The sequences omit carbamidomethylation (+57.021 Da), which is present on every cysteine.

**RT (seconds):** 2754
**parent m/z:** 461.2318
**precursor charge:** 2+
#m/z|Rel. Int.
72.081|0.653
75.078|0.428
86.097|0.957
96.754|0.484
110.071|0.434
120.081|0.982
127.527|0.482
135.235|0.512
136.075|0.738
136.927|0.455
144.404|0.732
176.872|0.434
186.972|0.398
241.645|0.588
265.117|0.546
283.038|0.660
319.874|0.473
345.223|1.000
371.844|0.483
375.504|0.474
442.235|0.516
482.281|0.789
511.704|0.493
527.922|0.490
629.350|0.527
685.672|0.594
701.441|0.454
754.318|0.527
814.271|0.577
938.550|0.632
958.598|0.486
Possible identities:
1. EYFHLGR | 95%
PTMs: none; Formula: C43H60N12O11; Explained intensity: 36%; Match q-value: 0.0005; Neutral mass: 920.449 Da
Peak identities:
  345.22 y3 +LGR
  482.28 y4 +H
  241.65 y4++
  629.35 y5 +F
  265.12 a2
  86.10 Imm-L/I
  110.07 Imm-H
  120.08 Imm-F
  136.08 Imm-Y

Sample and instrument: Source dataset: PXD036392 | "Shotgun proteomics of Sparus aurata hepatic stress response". The sample material stems from Sparus aurata. The proteins were cleaved with trypsin. What were the spectra measured on? Q Exactive.